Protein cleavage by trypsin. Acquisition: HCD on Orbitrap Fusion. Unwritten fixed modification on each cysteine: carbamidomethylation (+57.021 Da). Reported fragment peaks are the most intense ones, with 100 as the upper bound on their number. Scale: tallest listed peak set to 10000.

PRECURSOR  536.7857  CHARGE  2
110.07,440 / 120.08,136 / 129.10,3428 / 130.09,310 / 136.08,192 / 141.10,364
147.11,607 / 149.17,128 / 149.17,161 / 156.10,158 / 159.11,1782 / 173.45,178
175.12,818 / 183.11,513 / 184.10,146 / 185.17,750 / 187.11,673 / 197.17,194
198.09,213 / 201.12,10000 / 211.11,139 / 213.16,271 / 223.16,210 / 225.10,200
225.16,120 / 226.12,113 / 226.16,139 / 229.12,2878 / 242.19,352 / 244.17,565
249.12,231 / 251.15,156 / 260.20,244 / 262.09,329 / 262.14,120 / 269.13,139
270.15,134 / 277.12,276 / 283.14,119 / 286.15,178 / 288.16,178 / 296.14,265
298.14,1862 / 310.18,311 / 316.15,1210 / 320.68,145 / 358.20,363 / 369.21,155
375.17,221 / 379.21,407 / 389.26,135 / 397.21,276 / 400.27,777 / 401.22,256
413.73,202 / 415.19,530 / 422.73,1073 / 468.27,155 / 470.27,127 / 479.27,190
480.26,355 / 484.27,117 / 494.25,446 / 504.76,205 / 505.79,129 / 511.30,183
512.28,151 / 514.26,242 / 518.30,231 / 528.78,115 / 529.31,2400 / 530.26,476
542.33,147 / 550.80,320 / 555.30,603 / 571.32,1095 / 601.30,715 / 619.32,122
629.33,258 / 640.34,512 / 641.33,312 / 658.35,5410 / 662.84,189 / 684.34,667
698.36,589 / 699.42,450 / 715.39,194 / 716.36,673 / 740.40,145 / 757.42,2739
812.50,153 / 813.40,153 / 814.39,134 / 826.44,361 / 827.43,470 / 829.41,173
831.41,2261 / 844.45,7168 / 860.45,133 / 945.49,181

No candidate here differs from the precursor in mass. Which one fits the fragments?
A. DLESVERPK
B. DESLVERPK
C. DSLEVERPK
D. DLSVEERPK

D.

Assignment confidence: 99%
Matched peaks:
- 129.10: y_1-H2O
- 130.09: y_1-NH3
- 147.11: y_1
- 159.11: int. SV-CO
- 187.11: int. SV
- 201.12: a_2
- 211.11: b_2-H2O
- 226.16: y_2-H2O
- 229.12: b_2
- 244.17: y_2
- 286.15: int. ER
- 288.16: a_3
- 298.14: b_3-H2O
- 316.15: b_3
- 320.68: y_5-H2O++
- 379.21: y_6++
- 397.21: b_4-H2O
- 400.27: y_3
- 413.73: y_7-H2O++
- 415.19: int. EER
- 422.73: y_7++
- 470.27: y_8-H2O++
- 479.27: y_8++
- 511.30: y_4-H2O
- 512.28: y_4-NH3
- 514.26: int. VEER
- 529.31: y_4
- 640.34: y_5-H2O
- 641.33: y_5-NH3
- 658.35: y_5
- 740.40: y_6-NH3
- 757.42: y_6
- 826.44: y_7-H2O
- 827.43: y_7-NH3
- 829.41: b_7
- 844.45: y_7
Probably co-isolated: LKFESGVHR (2+), giving y_1 175.12, b_2 242.19, b_3 389.26, y_4 468.27, b_4 518.30, y_5 555.30, y_6 684.34, y_7 831.41